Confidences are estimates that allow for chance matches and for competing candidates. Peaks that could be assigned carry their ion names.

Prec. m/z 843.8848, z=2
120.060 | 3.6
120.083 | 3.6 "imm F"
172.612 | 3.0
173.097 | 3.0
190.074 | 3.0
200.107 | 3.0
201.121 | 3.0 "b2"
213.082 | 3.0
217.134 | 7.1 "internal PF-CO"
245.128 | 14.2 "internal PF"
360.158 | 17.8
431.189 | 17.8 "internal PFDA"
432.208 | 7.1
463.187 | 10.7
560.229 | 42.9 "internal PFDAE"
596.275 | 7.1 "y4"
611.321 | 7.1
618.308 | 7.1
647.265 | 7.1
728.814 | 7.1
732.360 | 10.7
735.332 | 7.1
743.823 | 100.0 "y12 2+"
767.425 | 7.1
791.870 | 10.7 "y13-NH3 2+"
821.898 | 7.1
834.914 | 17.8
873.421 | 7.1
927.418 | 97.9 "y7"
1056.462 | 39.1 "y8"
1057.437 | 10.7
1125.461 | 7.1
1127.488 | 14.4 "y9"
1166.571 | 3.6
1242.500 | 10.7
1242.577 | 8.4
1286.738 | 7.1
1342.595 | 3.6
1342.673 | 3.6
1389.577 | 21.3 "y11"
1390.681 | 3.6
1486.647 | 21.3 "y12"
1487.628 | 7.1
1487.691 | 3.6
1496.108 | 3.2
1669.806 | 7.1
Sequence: SLPFDAEPAYEEYR, probability 0.90
Modifications: none
Precursor mass error: -1.3 ppm
Backbone bonds with an ion: 6 of 13
Measured neutral mass: 1685.755 Da

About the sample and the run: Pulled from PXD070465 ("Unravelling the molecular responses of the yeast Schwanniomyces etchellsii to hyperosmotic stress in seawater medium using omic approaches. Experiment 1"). For digestion, trypsin was used. Instrument = TripleTOF 6600+.